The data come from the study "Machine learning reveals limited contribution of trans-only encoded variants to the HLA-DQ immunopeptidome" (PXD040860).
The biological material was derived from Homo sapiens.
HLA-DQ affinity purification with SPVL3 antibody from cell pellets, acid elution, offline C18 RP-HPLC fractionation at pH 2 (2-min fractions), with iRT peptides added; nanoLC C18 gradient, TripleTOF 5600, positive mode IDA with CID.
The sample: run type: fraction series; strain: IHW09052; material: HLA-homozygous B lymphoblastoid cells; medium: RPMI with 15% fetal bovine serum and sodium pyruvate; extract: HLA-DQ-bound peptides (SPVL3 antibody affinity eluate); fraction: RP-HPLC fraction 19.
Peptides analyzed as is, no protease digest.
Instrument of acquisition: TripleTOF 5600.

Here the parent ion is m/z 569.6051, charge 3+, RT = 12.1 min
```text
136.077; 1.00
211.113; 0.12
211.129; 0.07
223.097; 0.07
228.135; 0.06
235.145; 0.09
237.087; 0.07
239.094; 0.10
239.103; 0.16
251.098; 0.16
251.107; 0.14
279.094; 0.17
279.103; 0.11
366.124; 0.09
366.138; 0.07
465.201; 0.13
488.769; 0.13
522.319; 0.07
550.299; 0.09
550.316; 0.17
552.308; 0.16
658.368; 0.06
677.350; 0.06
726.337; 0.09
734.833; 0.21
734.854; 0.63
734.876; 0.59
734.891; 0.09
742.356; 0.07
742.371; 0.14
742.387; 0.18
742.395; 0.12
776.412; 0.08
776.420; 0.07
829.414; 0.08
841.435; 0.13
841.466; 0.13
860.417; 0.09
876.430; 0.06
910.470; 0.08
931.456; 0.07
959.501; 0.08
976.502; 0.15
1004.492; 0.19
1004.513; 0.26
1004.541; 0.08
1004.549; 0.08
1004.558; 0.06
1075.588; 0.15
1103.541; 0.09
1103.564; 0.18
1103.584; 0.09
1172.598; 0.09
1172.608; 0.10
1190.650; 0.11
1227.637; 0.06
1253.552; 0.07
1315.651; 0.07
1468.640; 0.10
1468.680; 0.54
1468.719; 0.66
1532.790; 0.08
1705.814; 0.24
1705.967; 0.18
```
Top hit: ARPKSSDVYVSYDYG
Posterior probability: 0.90
Also possible: none close
Mods: none; Error: -0.8 ppm; Explained intensity: 37%; Backbone bonds with an ion: 6 of 14; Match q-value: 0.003; Protein match: Sortilin-related receptor (SORL1, Q92673); Position in protein: 128-142; Species: Homo sapiens; Observed mass: 1705.793 Da; Order not fixed by the main ion series: A1-D7, S11-Y12, Y14-G15
Assignments: {"136.077": "imm(Y)", "239.103": "y2", "465.201": "internal-SDVY", "522.319": "b5-H2O", "677.350": "b12++", "726.337": "b13-NH3++", "734.854": "b13++", "742.387": "b7", "841.466": "b8", "1004.513": "b9", "1075.588": "a10", "1103.584": "b10", "1172.608": "b11-H2O", "1468.719": "b13"}